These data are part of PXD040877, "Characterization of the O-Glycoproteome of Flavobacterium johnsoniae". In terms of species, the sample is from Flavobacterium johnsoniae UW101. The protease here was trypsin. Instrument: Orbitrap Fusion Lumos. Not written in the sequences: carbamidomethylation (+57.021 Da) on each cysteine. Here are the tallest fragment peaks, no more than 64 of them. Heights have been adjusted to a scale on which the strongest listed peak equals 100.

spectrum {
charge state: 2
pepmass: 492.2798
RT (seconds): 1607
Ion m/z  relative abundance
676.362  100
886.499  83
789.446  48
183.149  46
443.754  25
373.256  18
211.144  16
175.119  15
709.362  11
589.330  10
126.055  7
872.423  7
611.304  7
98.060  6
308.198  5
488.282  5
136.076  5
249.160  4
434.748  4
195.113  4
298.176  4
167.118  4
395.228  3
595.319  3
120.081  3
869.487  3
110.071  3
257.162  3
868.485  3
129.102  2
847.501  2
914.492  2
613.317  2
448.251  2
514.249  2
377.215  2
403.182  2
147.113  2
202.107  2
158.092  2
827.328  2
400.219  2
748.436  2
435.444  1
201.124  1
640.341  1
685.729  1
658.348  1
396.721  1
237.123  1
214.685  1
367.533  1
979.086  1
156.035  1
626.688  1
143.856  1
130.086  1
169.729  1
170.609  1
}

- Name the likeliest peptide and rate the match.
  1) PPISTDVVR [99%]

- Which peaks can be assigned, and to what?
  - 676.362: y6
- 886.499: y8
- 789.446: y7
- 183.149: PI-CO internal
- 443.754: y8++
- 373.256: y3
- 211.144: PI internal
- 175.119: y1
- 589.330: y5
- 611.304: b6
- 308.198: b3
- 488.282: y4
- 434.748: y8-H2O++
- 195.113: b2
- 298.176: PIS internal
- 167.118: a2
- 395.228: b4
- 257.162: y2-NH3
- 868.485: y8-H2O
- 613.317: PISTDV internal
- 514.249: PISTD internal
- 377.215: b4-H2O
- 403.182: STDV internal
- 158.092: y1-NH3
- 201.124: IS internal
- 658.348: y6-H2O

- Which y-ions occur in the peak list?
  y1, y3, y4, y5, y6, y7 and y8.

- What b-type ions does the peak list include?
  b2, b3, b4 and b6.

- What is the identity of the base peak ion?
  The signal at m/z 676.362 corresponds to y6, namely the last 6 residues (STDVVR), charge 1+.